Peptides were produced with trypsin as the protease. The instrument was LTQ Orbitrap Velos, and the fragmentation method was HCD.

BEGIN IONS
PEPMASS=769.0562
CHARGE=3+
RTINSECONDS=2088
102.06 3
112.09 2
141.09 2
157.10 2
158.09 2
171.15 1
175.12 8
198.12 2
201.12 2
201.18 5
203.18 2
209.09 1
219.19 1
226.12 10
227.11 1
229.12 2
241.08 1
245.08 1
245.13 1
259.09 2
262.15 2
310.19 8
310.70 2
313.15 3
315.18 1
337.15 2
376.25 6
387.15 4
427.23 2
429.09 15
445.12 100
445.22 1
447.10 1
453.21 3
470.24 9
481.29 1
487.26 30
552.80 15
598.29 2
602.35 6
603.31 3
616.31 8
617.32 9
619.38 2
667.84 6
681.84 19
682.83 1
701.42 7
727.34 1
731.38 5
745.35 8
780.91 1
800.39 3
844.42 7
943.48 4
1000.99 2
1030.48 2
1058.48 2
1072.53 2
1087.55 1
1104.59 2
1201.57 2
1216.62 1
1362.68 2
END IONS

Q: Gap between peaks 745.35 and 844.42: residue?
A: The distance between the peaks is 99.07, which fits the residue mass of valine (V), 99.07.

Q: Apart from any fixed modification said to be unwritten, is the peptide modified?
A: Yes. Present: an iTRAQ 8-plex tag on the N-terminus.

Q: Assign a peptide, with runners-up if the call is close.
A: [iTRAQ8plex]-ASRVPSSDEEVVEEPQSR
Certainty: almost certain, 99%
Runners-up: -

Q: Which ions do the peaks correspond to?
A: 102.06 imm(E), 112.09 imm(R-NH3), 158.09 y1-NH3, 175.12 y1, 198.12 int(PQ-CO), 201.12 int(EV-CO), 226.12 int(PQ), 229.12 int(EV), 241.08 int(EE-H2O), 245.08 int(DE), 245.13 y2-NH3, 259.09 int(EE), 262.15 y2, 310.19 b3 2+, 310.70 b3 2+ isotope, 313.15 int(PQS), 376.25 b1, 387.15 int(PSSD), 470.24 y4-NH3, 487.26 y4, 552.80 b8 2+, 598.29 y5-H2O, 602.35 b3-NH3, 616.31 y5, 617.32 b9 2+, 619.38 b3, 681.84 b10 2+, 701.42 b4-NH3, 727.34 y6-H2O, 731.38 b11 2+, 745.35 y6, 780.91 b12 2+, 844.42 y7, 943.48 y8, 1072.53 y9, 1104.59 b8, 1201.57 y10, 1216.62 b9-NH3, 1362.68 b10

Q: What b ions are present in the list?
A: b1, b3, b8, b9, b10, b11 and b12.

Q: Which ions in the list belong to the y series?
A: y1, y2, y4, y5, y6, y7, y8, y9 and y10.

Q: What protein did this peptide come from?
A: Tankyrase 1 binding protein 1 (Tnks1bp1, D3ZF26, Rattus norvegicus), residues 1591 to 1608.

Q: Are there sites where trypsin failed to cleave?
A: Yes, 1; the enzyme did not cut after R3.